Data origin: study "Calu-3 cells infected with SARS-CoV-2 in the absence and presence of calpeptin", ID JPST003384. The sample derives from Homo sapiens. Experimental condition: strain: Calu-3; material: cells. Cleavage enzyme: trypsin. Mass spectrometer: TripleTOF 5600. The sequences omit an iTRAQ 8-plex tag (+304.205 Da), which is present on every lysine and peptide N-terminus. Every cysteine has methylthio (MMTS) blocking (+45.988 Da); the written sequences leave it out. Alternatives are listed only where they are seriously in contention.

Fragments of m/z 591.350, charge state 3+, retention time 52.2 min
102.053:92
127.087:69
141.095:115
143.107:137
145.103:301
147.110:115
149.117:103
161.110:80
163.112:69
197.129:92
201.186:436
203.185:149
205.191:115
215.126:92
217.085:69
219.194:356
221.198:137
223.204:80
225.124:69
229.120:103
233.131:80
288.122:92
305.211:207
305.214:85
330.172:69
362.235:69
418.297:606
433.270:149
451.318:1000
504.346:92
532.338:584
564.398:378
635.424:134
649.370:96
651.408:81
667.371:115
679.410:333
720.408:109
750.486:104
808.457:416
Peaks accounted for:
451.318 y1+ +K
564.398 y2+ +L
418.297 b1+ +L
532.338 b2+ +N
679.410 b3+ +F
808.457 b4+ +E
504.346 a2+
651.408 a3+
102.053 Imm-E
305.214 tag ion
Rank 1: LNFELTDALK
Posterior probability: 99%
Mods: only the fixed ones | Chemical formula: C67[13C]14H134N18[15N]2O23 | Calculated mass: 1771.0341 Da | Matched intensity: 48% | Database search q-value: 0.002 | From protein: Carnitine O-palmitoyltransferase 2, mitochondrial (CPT2, P23786) | Residues whose order the peaks leave open: L5-A8